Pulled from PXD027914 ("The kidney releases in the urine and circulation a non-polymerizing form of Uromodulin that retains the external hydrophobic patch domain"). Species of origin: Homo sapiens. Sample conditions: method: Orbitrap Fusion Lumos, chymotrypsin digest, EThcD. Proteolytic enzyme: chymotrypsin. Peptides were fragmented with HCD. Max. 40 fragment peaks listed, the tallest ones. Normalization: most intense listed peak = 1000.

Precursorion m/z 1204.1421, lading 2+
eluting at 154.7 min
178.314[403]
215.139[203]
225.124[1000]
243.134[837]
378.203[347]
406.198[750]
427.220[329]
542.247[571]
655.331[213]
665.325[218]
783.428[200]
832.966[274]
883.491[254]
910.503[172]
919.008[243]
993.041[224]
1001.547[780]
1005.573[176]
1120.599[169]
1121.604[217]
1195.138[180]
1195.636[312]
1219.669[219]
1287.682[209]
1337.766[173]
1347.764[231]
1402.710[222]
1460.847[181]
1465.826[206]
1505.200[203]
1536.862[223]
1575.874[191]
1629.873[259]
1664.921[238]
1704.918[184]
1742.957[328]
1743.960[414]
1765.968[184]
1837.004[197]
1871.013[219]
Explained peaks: {"665.325": "y6", "1005.573": "y9", "1120.599": "y10", "1219.669": "y11", "1347.764": "y12", "1460.847": "y13", "1575.874": "y14", "1704.918": "y15", "1001.547": "y18^2+", "243.134": "b2", "406.198": "b3", "1287.682": "b11", "1402.710": "b12", "1629.873": "b14", "1742.957": "b15", "1871.013": "b16", "1121.604": "b20^2+", "993.041": "y18-NH3^2+", "225.124": "b2-H2O", "215.139": "a2", "378.203": "a3", "1195.138": "precursor-H2O^2+", "1195.636": "precursor-NH3^2+", "427.220": "internal-PSLE", "542.247": "internal-PSLED", "655.331": "internal-PSLEDL", "1743.960": "b15 iso1"}
Match: (+42.01)-SLYPSLEDLKVDKVIQAQTAF
Confidence: very high, 99%
Calculated monoisotopic mass: 2406.2682 Da | Error: +0.6 ppm | Matched intensity: 76% | Cleavages seen: 13 of 20 | Neutral mass: 2406.270 Da